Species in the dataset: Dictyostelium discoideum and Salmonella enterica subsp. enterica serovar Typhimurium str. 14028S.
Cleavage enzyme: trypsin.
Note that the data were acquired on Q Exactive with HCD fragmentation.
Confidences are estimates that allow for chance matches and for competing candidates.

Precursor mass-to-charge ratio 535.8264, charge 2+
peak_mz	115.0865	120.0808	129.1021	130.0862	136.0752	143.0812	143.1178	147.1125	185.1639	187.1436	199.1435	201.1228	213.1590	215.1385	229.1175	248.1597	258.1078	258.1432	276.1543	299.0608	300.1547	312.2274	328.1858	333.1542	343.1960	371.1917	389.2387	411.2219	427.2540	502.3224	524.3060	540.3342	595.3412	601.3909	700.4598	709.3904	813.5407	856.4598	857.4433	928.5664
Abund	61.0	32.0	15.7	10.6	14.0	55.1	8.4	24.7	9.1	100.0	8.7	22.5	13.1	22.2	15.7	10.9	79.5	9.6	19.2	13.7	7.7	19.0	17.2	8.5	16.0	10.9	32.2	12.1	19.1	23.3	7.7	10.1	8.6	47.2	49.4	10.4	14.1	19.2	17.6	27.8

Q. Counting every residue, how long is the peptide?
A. Residues: 10.

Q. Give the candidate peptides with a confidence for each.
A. AADLVVILEK (firm)

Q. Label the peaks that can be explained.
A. a2 (115.0865); y1-H2O (129.1021); y1-NH3 (130.0862); b2 (143.0812); y1 (147.1125); internal LV-CO (185.1639); internal VV (199.1435); internal DL-CO (201.1228); internal LV (213.1590); internal DL (229.1175); b3 (258.1078); y2-H2O (258.1432); y2 (276.1543); internal ADL (300.1547); internal LVV (312.2274); internal DLV (328.1858); a4 (343.1960); b4 (371.1917); y3 (389.2387); internal DLVV (427.2540); y4 (502.3224); y5 (601.3909); y6 (700.4598); y7 (813.5407); y8 (928.5664)

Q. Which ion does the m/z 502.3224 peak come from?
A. At m/z 502.3224: y4, corresponding to the last 4 residues (ILEK), charge 1+.

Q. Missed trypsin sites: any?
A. No.

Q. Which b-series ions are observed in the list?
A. b2, b3 and b4.